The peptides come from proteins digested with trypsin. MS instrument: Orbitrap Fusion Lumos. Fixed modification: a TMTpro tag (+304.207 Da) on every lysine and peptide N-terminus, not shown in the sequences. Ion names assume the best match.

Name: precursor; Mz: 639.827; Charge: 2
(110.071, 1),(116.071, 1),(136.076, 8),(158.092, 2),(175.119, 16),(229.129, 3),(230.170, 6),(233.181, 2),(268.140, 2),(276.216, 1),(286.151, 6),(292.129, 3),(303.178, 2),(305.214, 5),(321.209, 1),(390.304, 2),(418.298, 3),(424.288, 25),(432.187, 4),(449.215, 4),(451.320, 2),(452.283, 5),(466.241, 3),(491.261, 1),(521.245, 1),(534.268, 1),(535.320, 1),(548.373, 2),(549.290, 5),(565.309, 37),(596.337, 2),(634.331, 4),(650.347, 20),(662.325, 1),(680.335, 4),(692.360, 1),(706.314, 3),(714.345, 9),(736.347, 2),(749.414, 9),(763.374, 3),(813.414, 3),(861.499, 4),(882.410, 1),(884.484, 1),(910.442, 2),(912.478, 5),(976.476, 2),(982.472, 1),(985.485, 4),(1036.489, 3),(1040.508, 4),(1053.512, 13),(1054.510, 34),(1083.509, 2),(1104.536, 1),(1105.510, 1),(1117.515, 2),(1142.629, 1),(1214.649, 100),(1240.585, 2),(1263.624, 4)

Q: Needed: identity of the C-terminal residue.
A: R, that is, arginine.

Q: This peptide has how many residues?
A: 7 residues in total.

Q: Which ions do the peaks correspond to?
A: y(1) = 175.119 | y(2) = 303.178 | y(3) = 466.241 | y(4) = 565.309 | y(5) = 680.335 | b(1) = 452.283 | b(3) = 714.345 | b(4) = 813.414 | b(5) = 976.476 | b(6) = 1104.536 | y(1)-NH3 = 158.092 | y(2)-NH3 = 286.151 | y(3)-NH3 = 449.215 | y(5)-H2O = 662.325 | y(6)-CH4SO = 763.374 | b(2)-CH4SO = 535.320 | b(3)-CH4SO = 650.347 | b(4)-CH4SO = 749.414 | b(5)-CH4SO = 912.478 | a(1) = 424.288 | imm. Y = 136.076 | cleaved tag = 305.214

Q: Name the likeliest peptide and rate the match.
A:
1. FM(ox)DVYQR (prob. 0.99)

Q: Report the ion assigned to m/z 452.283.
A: Ion: b(1). m/z: 452.283. Corresponds to the first residue (F), charge 1+.